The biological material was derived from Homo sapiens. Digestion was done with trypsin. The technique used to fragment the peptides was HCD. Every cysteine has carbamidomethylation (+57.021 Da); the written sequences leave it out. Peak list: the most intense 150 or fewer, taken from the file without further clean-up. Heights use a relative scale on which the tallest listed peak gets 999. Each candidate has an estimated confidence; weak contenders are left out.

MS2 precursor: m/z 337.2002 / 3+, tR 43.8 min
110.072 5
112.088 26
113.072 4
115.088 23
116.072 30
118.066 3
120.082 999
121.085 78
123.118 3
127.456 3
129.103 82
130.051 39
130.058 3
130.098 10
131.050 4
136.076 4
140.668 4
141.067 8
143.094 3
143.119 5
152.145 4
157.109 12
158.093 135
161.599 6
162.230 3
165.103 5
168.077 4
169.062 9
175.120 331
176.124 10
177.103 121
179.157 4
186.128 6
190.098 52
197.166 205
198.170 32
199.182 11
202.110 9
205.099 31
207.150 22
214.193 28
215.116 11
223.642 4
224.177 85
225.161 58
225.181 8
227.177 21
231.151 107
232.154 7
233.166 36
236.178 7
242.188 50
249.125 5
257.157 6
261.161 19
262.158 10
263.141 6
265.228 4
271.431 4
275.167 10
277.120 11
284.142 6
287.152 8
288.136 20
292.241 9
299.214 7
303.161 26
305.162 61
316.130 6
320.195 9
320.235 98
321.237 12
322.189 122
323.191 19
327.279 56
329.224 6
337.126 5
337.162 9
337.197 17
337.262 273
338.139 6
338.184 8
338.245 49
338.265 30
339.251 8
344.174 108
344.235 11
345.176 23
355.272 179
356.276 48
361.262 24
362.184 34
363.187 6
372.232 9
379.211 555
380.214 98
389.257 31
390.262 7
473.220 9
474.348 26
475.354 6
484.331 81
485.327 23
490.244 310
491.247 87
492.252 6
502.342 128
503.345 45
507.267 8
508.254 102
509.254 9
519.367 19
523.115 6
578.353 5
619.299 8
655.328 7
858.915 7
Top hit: KLLFQ(deam)GFR
Est. probability: 99%
PTMs: deamidation on Q5; Molecular formula: C49H76N12O11; Monoisotopic mass: 1008.5757 Da; Protein's organism: Homo sapiens; Order not shown by the fragments: K1-L2
Matched peaks: 112.088 -> imm R-NH3, 120.082 -> imm F, 121.085 -> imm F M+1, 157.109 -> y1-H2O, 158.093 -> y1-NH3, 161.599 -> y2(2+), 175.120 -> y1, 176.124 -> y1 M+1, 177.103 -> GF-CO internal, 199.182 -> LL-CO internal, 205.099 -> GF internal, 214.193 -> a2, 224.177 -> b2-H2O, 225.161 -> b2-NH3, 225.181 -> b2-H2O M+1, 227.177 -> LL internal, 233.166 -> LF-CO internal, 242.188 -> b2, 249.125 -> FQ(deam)-CO internal, 261.161 -> LF internal, 277.120 -> FQ(deam) internal, 305.162 -> y2-NH3, 322.189 -> y2, 323.191 -> y2 M+1, 327.279 -> a3, 355.272 -> b3, 356.276 -> b3 M+1, 362.184 -> y3-NH3, 363.187 -> y3-NH3 M+1, 379.211 -> y3, 380.214 -> y3 M+1, 474.348 -> a4, 475.354 -> a4 M+1, 484.331 -> b4-H2O, 490.244 -> y4-H2O, 491.247 -> y4-H2O M+1, 492.252 -> y4-H2O M+2, 502.342 -> b4, 503.345 -> b4 M+1, 508.254 -> y4, 509.254 -> y4 M+1, 655.328 -> y5